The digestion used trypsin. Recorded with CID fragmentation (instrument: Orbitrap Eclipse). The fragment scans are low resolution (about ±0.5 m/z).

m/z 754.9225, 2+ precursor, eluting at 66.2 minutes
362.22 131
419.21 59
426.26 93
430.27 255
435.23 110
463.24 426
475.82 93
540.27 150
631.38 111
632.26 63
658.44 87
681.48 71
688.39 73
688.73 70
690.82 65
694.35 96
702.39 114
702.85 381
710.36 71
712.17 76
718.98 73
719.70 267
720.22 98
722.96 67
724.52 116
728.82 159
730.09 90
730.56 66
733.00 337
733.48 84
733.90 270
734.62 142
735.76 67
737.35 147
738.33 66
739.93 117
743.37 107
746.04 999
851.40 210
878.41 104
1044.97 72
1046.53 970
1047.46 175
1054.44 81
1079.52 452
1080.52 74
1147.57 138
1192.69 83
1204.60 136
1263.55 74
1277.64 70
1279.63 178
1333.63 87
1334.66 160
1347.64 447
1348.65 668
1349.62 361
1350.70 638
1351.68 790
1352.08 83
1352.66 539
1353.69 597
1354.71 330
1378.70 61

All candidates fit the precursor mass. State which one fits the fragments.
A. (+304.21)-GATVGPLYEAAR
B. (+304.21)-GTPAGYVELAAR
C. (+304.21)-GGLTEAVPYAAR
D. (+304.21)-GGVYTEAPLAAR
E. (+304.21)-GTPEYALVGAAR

B

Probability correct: 0.99
Peak identities: 362.22: b1; 430.27: y4; 435.23: a2; 463.24: b2; 631.38: b4; 658.44: y6; 688.39: b5; 746.04: precursor-18(2+); 851.40: b6; 878.41: y8; 1046.53: y10; 1047.46: y10 iso1; 1079.52: b8; 1080.52: b8 iso1; 1147.57: y11; 1192.69: b9; 1263.55: b10; 1334.66: b11